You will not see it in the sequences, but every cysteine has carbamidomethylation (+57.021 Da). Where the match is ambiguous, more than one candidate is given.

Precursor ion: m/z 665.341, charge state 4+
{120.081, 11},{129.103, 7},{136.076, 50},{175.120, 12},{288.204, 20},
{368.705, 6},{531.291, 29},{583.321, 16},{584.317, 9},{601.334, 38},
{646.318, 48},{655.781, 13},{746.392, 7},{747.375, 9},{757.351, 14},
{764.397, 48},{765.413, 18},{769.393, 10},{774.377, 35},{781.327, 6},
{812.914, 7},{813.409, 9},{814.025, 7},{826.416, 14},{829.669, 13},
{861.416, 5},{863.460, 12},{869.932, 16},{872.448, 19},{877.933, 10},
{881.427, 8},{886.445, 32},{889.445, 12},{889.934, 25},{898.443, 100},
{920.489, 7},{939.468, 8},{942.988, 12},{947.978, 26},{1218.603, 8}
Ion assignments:
175.12 y_1
288.20 y_2
531.29 y_4
646.32 y_5
774.38 y_6
826.42 y_13²⁺
869.93 y_14²⁺
898.44 y_15²⁺
947.98 y_16²⁺
601.33 b_6
764.40 b_7
863.46 b_8
920.49 b_9
769.39 b_14²⁺
812.91 b_15²⁺
886.45 b_16²⁺
942.99 b_17²⁺
757.35 y_6-NH3
861.42 y_14-NH3²⁺
889.45 y_15-H2O²⁺
889.93 y_15-NH3²⁺
939.47 y_16-NH3²⁺
583.32 b_6-H2O
746.39 b_7-H2O
747.38 b_7-NH3
877.93 b_16-NH3²⁺
120.08 Imm-F
136.08 Imm-Y
813.41 b_15²⁺ M+1
Candidates, best first:
1. KGLTNSYVGSNYRPSFLQDNELR (confident)
Modified residues: none
Share of listed intensity explained: 85%
Bonds covered: 13 of 22
Source protein: Basic helix-loop-helix ARNT-like protein 2 (BMAL2, Q8WYA1)
Taxon: Homo sapiens
Measured neutral mass: 2657.335 Da

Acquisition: Sample organism: Homo sapiens. Fragmented by HCD.